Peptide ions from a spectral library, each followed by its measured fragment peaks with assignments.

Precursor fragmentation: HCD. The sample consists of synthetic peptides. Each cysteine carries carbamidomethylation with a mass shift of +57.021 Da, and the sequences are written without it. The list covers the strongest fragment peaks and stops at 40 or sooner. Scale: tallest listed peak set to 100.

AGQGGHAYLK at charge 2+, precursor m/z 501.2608
BEGIN PEAKS
101.070  16 a2
129.065  10 b2
129.101  18 y1-H2O
130.086  8 y1-NH3
146.092  9
147.112  41 y1
159.112  11
169.981  5
229.128  9 a3
257.122  30 b3
260.196  21 y2
314.144  16 b4
393.707  15
399.690  11
423.259  19 y3
428.224  40
428.719  51 y8-NH3++
437.230  54 y8++
447.736  6
457.228  7 y9-NH3++
457.668  6
465.741  82 y9++
482.837  7
483.742  11
491.740  6
492.255  70 prec-H2O++
492.750  85 prec-NH3++
494.296  19 y4
504.409  6
508.227  13 b6
579.260  18 b7
631.354  12 y5
688.374  27 y6
742.328  25 b8
745.396  100 y7
786.408  14
816.380  15
855.404  54 b9
871.288  5
873.454  9 y8
END PEAKS
ID confidence: confident, 99%

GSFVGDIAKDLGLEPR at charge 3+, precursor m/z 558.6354
BEGIN PEAKS
120.081  40 imm(F)
129.102  14
136.075  4
147.112  5
185.164  7
219.149  10 int(FV-CO)
247.144  4 int(FV)
272.173  11 y2
274.119  25 b3-H2O
292.128  9 b3
363.204  5
401.211  8 y3
499.787  6 y9++
502.326  4
514.300  5 y4
525.983  7
538.291  5
549.296  6
549.815  4
552.634  9 prec-H2O+++
552.960  10 prec-NH3+++
556.325  7 y10++
561.323  5
571.320  26 y5
600.303  4
613.842  8 y11++
642.351  100 y12++
679.423  4
684.398  6 y6
691.886  47 y13++
720.893  4
731.886  9
739.940  4
740.439  4
757.480  4
765.421  17 y14++
788.459  10
799.434  9 y7
990.494  7 b10
998.559  5 y9
END PEAKS
ID confidence: confident, 99%

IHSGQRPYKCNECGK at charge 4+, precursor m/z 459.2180
BEGIN PEAKS
110.071  72 imm(H)
129.102  100 y1-H2O
130.086  18 y1-NH3
133.042  12 imm(C(cam))
147.113  19 y1
166.061  27
176.129  8
204.134  12 y2
225.098  9
234.125  16
239.114  15
251.150  29 b2
319.178  8
335.842  8
363.831  11
364.165  20 y3
413.704  8
426.448  9
426.695  19
430.944  40 y14++++
431.198  43 y14++++ iso1
477.748  8
477.823  11
493.208  10 y4
522.901  17
528.578  31 y13+++
528.906  36
529.918  12
544.923  8
568.252  12
574.262  25 y14+++
578.249  9 y9++
588.307  9
607.247  13 y5
689.345  12
728.314  13
748.848  15 y12++
767.276  11 y6
792.365  18 y13++
881.837  8
END PEAKS
ID confidence: confident, 99%